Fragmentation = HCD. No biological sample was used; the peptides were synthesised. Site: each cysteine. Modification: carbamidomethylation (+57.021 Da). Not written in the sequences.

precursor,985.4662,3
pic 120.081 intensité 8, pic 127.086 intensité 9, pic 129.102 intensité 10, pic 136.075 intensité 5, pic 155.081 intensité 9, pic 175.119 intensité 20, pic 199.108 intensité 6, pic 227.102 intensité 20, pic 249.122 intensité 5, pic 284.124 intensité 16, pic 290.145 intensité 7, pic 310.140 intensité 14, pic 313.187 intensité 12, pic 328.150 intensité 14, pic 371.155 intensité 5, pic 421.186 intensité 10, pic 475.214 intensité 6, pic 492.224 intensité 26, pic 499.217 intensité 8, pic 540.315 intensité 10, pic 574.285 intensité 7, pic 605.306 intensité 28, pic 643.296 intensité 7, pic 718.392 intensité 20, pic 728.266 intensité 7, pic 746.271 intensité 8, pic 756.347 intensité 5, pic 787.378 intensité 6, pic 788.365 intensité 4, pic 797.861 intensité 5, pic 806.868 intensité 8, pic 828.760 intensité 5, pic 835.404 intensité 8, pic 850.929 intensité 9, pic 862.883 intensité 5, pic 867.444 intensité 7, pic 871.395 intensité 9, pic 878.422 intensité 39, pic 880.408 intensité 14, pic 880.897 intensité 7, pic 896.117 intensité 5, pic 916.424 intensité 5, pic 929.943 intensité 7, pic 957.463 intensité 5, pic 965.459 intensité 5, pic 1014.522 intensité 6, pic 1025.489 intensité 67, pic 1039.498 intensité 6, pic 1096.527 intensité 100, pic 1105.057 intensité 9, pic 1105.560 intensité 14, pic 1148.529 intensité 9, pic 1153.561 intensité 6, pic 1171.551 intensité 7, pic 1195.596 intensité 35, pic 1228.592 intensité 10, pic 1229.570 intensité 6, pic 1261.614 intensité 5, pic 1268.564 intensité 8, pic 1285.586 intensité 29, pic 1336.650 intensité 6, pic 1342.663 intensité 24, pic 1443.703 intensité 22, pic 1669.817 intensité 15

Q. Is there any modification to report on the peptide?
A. Negative.

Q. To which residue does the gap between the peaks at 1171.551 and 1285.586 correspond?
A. The separation is 114.035, consistent with asparagine (N) at residue mass 114.043.

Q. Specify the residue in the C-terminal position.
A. R (arginine).

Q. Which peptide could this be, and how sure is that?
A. GPESQSCPSKLNPETFVAFCIIAMDR (secure)

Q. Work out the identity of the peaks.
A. 1096.53: y9, 1025.49: y8, 878.42: y7, 1195.60: y10, 1285.59: b12, 605.31: y5, 492.22: y4, 1342.66: y11, 1443.70: y12, 718.39: y6, 175.12: y1, 227.10: internal PE, 284.12: b3, 1669.82: y14, 1105.56: y19^2 isotope, 310.14: internal PET-H2O, 880.41: b16^2, 328.15: internal PET, 313.19: internal PSK, 1228.59: y21^2, 421.19: y3, 540.32: internal PSKLN, 871.40: b16-H2O^2, 155.08: b2, 1105.06: y19^2, 127.09: a2, 746.27: b7, 835.40: y14^2, 1268.56: b12-NH3, 806.87: b15^2, 120.08: imm(F), 499.22: b5, 290.15: y2, 643.30: b12^2, 1171.55: b11, 728.27: b7-H2O, 929.94: b17^2, 574.29: internal PETFV, 199.11: internal PE-CO, 371.16: b4, 756.35: b14^2, 965.46: b18^2, 797.86: b15-H2O^2, 249.12: internal TF

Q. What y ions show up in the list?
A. y1, y2, y3, y4, y5, y6, y7, y8, y9, y10, y11, y12, y14, y19 and y21.

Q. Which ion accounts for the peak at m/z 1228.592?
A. m/z 1228.592 represents y21^2, namely the last 21 residues (SCPSKLNPETFVAFCIIAMDR), charge 2+.

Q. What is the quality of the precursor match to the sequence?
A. From the calculated m/z, 985.4664, an error of -0.2 ppm follows.